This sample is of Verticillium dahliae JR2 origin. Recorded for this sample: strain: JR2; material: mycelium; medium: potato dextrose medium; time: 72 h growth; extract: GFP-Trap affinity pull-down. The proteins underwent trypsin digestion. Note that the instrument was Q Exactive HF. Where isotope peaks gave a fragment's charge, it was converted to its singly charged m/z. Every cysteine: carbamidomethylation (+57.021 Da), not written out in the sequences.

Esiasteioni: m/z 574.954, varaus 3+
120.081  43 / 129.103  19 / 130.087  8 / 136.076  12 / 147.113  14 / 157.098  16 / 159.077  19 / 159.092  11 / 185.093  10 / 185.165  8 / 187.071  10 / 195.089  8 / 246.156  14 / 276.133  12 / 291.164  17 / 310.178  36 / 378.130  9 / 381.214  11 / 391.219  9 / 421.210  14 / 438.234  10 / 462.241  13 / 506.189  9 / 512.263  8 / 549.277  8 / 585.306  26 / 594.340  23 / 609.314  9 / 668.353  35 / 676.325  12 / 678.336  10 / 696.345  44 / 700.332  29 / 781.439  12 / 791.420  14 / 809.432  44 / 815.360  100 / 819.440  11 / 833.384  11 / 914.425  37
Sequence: SPLGHGFLVDDFQYK
Match probability: 99%
Modified residues: none; Chemical formula: C81H115N19O23; Calculated monoisotopic mass: 1721.8413 Da; Matched intensity: 79%; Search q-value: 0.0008; Order not shown by the fragments: S1-P2, L3-G6
Matched peaks:
120.081  43 Imm-F / 129.103  19 y1-H2O / 130.087  8 y1-NH3 / 136.076  12 Imm-Y / 147.113  14 y1 / 157.098  16 a2 / 159.077  19 unknown / 159.092  11 unknown / 185.093  10 b2 / 185.165  8 unknown / 187.071  10 unknown / 195.089  8 internal-GH / 246.156  14 unknown / 276.133  12 internal-FQ / 291.164  17 unknown / 310.178  36 y2 / 378.130  9 internal-DDF / 381.214  11 unknown / 391.219  9 unknown / 421.210  14 y3-NH3 / 438.234  10 y3 / 462.241  13 unknown / 506.189  9 internal-DDFQ / 512.263  8 b10^2+ / 549.277  8 b6 / 585.306  26 y4 / 594.340  23 unknown / 609.314  9 internal-PLGHGF / 668.353  35 a7 / 676.325  12 y11-NH3^2+ / 678.336  10 b7-H2O / 696.345  44 b7 / 700.332  29 y5 / 781.439  12 a8 / 791.420  14 b8-H2O / 809.432  44 b8 / 815.360  100 y6 / 819.440  11 unknown / 833.384  11 unknown / 914.425  37 y7